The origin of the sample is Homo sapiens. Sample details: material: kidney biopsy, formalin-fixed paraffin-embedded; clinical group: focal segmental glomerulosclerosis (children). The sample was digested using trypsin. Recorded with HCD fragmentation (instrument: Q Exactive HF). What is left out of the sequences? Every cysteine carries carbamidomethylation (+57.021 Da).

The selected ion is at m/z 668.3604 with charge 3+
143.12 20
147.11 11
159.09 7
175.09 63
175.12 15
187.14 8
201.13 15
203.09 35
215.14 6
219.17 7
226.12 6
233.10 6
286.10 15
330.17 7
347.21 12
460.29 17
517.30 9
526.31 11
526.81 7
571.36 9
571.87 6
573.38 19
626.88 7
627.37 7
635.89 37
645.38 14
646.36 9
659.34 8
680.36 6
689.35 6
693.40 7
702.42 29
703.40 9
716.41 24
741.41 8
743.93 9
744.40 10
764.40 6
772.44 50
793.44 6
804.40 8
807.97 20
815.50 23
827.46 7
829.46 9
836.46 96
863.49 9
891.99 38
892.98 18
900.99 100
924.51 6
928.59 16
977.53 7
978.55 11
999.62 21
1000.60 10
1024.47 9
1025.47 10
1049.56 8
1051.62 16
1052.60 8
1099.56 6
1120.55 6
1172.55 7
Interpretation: AMEGAGTDEK(+14.02)ALIEILATR
Estimated confidence: 65%
Alternative assignments: AMEGAGTDE(+14.02)KALIEILATR, 20%
From protein: Annexin A6 (ANXA6, P08133); Species: Homo sapiens; Observed mass: 2002.059 Da
Annotated peaks (first sequence): 175.12 (y1 +R), 347.21 (y3 +AT), 460.29 (y4 +L), 573.38 (y5 +I), 702.42 (y6 +E), 815.50 (y7 +I), 928.59 (y8 +L), 999.62 (y9 +A), 571.36 (y10²⁺ +K(+14.02)), 635.89 (y11²⁺ +E), 693.40 (y12²⁺ +D), 743.93 (y13²⁺ +T), 772.44 (y14²⁺ +G), 807.97 (y15²⁺ +A), 836.46 (y16²⁺ +G), 900.99 (y17²⁺ +E), 203.09 (b2 +AM), 330.17 (y3-NH3), 626.88 (y11-H2O²⁺), 627.37 (y11-NH3²⁺), 827.46 (y16-H2O²⁺), 891.99 (y17-H2O²⁺), 175.09 (a2)